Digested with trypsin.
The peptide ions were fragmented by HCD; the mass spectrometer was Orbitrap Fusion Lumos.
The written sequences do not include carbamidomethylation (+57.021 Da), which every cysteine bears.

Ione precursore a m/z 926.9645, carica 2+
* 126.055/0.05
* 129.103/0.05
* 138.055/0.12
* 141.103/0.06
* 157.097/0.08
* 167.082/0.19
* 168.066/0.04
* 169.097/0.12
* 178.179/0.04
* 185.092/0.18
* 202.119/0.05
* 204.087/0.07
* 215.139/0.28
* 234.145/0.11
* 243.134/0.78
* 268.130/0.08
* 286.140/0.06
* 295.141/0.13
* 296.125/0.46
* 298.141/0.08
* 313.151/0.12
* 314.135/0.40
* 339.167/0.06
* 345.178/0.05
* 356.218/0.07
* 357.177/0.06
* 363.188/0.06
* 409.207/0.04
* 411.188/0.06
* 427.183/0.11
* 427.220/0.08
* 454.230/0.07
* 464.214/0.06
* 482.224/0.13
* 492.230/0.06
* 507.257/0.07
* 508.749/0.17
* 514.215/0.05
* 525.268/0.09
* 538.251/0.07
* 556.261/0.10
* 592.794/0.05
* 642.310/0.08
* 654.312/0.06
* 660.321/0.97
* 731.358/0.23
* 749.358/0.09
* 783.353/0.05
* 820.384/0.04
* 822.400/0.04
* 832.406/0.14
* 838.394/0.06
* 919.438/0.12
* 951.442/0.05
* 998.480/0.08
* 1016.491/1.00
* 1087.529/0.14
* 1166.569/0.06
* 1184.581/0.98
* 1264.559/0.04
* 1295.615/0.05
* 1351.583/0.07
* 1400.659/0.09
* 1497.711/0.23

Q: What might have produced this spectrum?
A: {"LEIPSQ(deam)PAPSTAPAEESK": "strong"}

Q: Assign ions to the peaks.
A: 234.145 y2, 363.188 y3, 492.230 y4, 660.321 y6, 731.358 y7, 832.406 y8, 919.438 y9, 1016.491 y10, 508.749 y10(2+), 1087.529 y11, 1184.581 y12, 592.794 y12(2+), 1400.659 y14, 1497.711 y15, 749.358 y15(2+), 243.134 b2, 356.218 b3, 129.103 y1-H2O, 345.178 y3-H2O, 642.310 y6-H2O, 998.480 y10-H2O, 1166.569 y12-H2O, 1295.615 y13-H2O, 215.139 a2, 141.103 internal PA-CO, 157.097 internal PS-CO, 167.082 internal PS-H2O, 169.097 internal PA, 185.092 internal PS, 268.130 internal PST-H2O, 286.140 internal PST, 296.125 internal PSQ(deam)-H2O, 298.141 internal Q(deam)PA, 314.135 internal PSQ(deam), 357.177 internal APST, 411.188 internal PSQ(deam)P, 427.183 internal PAEE, 427.220 internal EIPS, 454.230 internal PAPST, 482.224 internal PSQ(deam)PA, 514.215 internal PAEES, 525.268 internal PAPSTA

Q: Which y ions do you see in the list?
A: y2, y3, y4, y6, y7, y8, y9, y10, y11, y12, y14 and y15.